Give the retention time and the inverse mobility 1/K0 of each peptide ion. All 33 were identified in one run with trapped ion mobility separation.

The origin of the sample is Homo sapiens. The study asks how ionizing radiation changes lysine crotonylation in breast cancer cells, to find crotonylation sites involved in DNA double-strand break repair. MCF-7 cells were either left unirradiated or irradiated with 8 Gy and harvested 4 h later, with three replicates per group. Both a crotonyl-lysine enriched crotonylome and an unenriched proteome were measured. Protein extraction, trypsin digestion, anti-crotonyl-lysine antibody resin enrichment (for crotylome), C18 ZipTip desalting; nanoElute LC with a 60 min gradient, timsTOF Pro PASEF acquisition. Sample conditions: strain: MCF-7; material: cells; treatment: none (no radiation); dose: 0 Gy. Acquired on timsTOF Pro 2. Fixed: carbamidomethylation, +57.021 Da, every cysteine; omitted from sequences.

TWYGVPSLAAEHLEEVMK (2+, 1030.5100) RT 67.8 min; 1/K0 = 1.320
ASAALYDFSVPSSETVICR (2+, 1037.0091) RT 58.8 min; 1/K0 = 1.189
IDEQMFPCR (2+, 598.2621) RT 25.8 min; 1/K0 = 0.912
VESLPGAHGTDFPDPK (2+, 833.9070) RT 25.6 min; 1/K0 = 1.091
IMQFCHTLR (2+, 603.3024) RT 18.2 min; 1/K0 = 0.952
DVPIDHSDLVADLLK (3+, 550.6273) RT 68.0 min; 1/K0 = 0.834
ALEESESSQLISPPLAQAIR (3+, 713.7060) RT 58.1 min; 1/K0 = 0.910
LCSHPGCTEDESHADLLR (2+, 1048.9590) RT 12.5 min; 1/K0 = 1.164
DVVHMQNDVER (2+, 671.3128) RT 11.5 min; 1/K0 = 0.961
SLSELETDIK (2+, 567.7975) RT 30.6 min; 1/K0 = 0.923
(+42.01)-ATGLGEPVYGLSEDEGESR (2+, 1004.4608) RT 55.8 min; 1/K0 = 1.210
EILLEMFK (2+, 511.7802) RT 62.4 min; 1/K0 = 0.862
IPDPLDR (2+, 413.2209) RT 29.9 min; 1/K0 = 0.792
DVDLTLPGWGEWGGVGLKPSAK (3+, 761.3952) RT 76.7 min; 1/K0 = 1.014
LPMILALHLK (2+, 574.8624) RT 71.5 min; 1/K0 = 0.915
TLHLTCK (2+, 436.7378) RT 0.9 min; 1/K0 = 0.794
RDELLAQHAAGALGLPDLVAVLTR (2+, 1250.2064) RT 79.9 min; 1/K0 = 1.351
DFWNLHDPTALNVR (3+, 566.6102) RT 56.3 min; 1/K0 = 0.823
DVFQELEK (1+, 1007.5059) RT 37.7 min; 1/K0 = 1.245
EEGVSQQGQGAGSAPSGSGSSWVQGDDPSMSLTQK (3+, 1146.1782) RT 40.5 min; 1/K0 = 1.066
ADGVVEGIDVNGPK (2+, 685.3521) RT 28.4 min; 1/K0 = 0.993
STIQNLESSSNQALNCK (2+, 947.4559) RT 27.5 min; 1/K0 = 1.124
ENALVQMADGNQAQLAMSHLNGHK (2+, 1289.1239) RT 43.9 min; 1/K0 = 1.327
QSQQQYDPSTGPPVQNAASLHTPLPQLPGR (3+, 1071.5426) RT 49.0 min; 1/K0 = 1.055
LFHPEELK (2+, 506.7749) RT 15.0 min; 1/K0 = 0.895
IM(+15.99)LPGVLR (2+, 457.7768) RT 41.3 min; 1/K0 = 0.799
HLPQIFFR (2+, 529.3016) RT 37.0 min; 1/K0 = 0.892
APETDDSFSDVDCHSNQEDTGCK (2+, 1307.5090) RT 14.1 min; 1/K0 = 1.246
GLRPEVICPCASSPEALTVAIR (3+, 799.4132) RT 53.2 min; 1/K0 = 0.953
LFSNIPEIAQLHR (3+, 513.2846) RT 49.1 min; 1/K0 = 0.818
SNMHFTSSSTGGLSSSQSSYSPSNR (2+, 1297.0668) RT 18.6 min; 1/K0 = 1.272
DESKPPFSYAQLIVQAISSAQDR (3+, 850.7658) RT 84.5 min; 1/K0 = 0.990
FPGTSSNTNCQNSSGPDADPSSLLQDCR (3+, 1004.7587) RT 43.2 min; 1/K0 = 1.006